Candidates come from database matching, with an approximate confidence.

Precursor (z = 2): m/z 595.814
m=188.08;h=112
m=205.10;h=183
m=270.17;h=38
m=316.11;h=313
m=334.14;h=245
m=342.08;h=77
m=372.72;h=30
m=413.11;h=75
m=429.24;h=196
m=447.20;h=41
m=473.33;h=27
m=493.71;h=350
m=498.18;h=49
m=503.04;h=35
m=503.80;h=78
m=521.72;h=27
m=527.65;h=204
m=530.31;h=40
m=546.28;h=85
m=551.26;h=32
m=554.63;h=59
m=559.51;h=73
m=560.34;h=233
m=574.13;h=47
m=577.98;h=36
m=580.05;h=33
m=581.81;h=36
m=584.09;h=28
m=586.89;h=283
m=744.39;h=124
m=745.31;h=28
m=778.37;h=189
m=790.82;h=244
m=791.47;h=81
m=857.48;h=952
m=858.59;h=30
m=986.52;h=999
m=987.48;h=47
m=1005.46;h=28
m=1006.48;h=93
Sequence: (+229.16)-SLENAIEW
Match probability: 0.99
Modifications: a TMT 6/10/11-plex tag on the N-terminus
Molecular formula: C51[13C]4H84N11[15N]O17
Theoretical neutral mass: 1189.6182 Da
Cleavages seen: 3 of 7
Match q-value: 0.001
Source protein: Protein phosphatase methylesterase 1 (Ppme1, Q4FZT2)
Species: Rattus norvegicus
Residues the ladder does not order: S1-A5
Annotation: 188.08 (y1-17); 205.10 (y1); 316.11 (y2-18); 334.14 (y2); 429.24 (y3-18); 447.20 (y3); 586.89 (prec-18^2); 744.39 (b5); 745.31 (b5 isotope); 857.48 (b6); 858.59 (b6 isotope); 986.52 (b7); 987.48 (b7 isotope)

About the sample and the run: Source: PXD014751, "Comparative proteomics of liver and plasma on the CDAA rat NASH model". Sampled organism(s): Rattus norvegicus. The sample: strain: Han Wistar (RjHan:WI); time: 12 weeks on diet; diet: CDAA and CSAA animals mixed in one TMT plex. Digested with trypsin. MS2 spectra: CID, acquired on Orbitrap Fusion Lumos. Fragment m/z values are accurate only to about 0.5.